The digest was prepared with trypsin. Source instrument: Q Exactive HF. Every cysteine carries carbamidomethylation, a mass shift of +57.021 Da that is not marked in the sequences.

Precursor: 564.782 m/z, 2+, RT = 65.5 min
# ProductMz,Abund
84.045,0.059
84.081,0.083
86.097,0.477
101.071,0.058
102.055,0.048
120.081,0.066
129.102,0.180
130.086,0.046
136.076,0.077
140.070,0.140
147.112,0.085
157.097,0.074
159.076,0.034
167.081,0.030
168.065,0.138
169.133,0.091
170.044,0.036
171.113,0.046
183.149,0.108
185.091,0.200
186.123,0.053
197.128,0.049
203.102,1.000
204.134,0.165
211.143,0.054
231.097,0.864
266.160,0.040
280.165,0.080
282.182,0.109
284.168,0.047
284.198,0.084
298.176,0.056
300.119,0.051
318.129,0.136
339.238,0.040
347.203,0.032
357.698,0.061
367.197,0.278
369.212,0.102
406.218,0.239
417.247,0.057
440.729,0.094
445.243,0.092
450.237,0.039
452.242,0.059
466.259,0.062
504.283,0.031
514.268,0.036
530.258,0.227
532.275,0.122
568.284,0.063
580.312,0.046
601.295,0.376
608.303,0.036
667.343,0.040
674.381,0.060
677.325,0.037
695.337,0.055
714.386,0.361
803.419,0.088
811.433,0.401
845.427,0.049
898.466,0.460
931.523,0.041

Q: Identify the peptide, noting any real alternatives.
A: TESPLAYYGK
Certainty: very high, 99%

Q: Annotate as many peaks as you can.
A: 84.045 [imm(E-H2O)], 84.081 [imm(K-NH3)], 86.097 [imm(L/I)], 102.055 [imm(E)], 129.102 [y1-H2O], 130.086 [y1-NH3], 136.076 [imm(Y)], 147.112 [y1], 157.097 [int. SP-CO], 167.081 [int. SP-H2O], 183.149 [int. PL-CO], 185.091 [int. SP], 186.123 [y2-H2O], 203.102 [a2], 204.134 [y2], 211.143 [int. PL], 231.097 [b2], 280.165 [int. SPL-H2O], 282.182 [int. PLA], 298.176 [int. SPL], 300.119 [b3-H2O], 318.129 [b3], 357.698 [y6 2+], 367.197 [y3], 369.212 [int. SPLA], 406.218 [y7 2+], 440.729 [y8-H2O 2+], 445.243 [int. PLAY], 530.258 [y4], 601.295 [y5], 608.303 [int. PLAYY], 714.386 [y6], 811.433 [y7], 898.466 [y8]

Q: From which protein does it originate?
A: Phosphopentomutase (deoB, A0ABN3ZCT4), residues 68 to 77.

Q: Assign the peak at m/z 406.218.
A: Ion: y7 2+. m/z: 406.218. Corresponds to the last 7 residues (PLAYYGK), charge 2+.

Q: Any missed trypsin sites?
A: None were missed.

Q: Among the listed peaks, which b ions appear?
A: b2 and b3.